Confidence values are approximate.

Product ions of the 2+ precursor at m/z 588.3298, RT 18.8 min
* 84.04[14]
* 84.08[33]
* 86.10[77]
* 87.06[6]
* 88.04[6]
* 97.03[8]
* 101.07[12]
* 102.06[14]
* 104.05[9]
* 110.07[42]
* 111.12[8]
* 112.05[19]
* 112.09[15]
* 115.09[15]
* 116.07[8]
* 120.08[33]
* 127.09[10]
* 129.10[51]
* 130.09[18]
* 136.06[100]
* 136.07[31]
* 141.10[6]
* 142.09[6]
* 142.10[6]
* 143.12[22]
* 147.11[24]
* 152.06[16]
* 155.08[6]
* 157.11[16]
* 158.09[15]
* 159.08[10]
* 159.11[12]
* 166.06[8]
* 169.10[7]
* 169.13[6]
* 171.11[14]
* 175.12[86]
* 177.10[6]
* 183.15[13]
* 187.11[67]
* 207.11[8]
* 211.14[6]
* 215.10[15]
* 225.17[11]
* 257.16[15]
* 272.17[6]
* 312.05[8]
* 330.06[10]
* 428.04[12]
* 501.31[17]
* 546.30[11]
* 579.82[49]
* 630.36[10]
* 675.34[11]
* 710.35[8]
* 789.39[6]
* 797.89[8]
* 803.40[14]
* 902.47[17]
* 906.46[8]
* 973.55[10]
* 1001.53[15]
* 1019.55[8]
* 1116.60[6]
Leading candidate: RLFEEGAVVR [0.99]
PTMs: none; Molecular formula: C52H86N16O15; Mass error: -0.7 ppm; Bonds covered: 7 of 9; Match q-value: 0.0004; Protein match: Periplasmic multidrug efflux lipoprotein (CCNA_00851, A0A0H3C5Q7); Protein's organism: Caulobacter vibrioides; Neutral mass: 1174.645 Da
Peak labels:
* 84.04[14] E-H2O immonium
* 84.08[33] unknown
* 86.10[77] L/I immonium
* 87.06[6] unknown
* 88.04[6] unknown
* 97.03[8] unknown
* 101.07[12] unknown
* 102.06[14] E immonium
* 104.05[9] unknown
* 110.07[42] unknown
* 111.12[8] unknown
* 112.05[19] unknown
* 112.09[15] R-NH3 immonium
* 115.09[15] unknown
* 116.07[8] unknown
* 120.08[33] F immonium
* 127.09[10] unknown
* 129.10[51] unknown
* 130.09[18] unknown
* 136.06[100] unknown
* 136.07[31] unknown
* 141.10[6] unknown
* 142.09[6] unknown
* 142.10[6] unknown
* 143.12[22] unknown
* 147.11[24] unknown
* 152.06[16] unknown
* 155.08[6] unknown
* 157.11[16] y1-H2O
* 158.09[15] y1-NH3
* 159.08[10] unknown
* 159.11[12] unknown
* 166.06[8] unknown
* 169.10[7] unknown
* 169.13[6] unknown
* 171.11[14] unknown
* 175.12[86] y1
* 177.10[6] unknown
* 183.15[13] unknown
* 187.11[67] unknown
* 207.11[8] unknown
* 211.14[6] unknown
* 215.10[15] unknown
* 225.17[11] unknown
* 257.16[15] y2-NH3
* 272.17[6] unknown
* 312.05[8] unknown
* 330.06[10] unknown
* 428.04[12] unknown
* 501.31[17] y5
* 546.30[11] b4
* 579.82[49] precursor-NH3^2
* 630.36[10] y6
* 675.34[11] b5
* 710.35[8] unknown
* 789.39[6] unknown
* 797.89[8] unknown
* 803.40[14] b7
* 902.47[17] b8
* 906.46[8] y8
* 973.55[10] a9
* 1001.53[15] b9
* 1019.55[8] y9
* 1116.60[6] unknown

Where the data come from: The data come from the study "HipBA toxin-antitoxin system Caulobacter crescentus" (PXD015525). Species of origin: Caulobacter vibrioides NA1000. Sample details: strain: NA1000; material: cells; genotype: wild type; time: exponential phase; medium: PYE; extract: SCX fraction, IMAC phosphopeptide enrichment. Protease: trypsin. How were the spectra acquired? On Q Exactive, using HCD.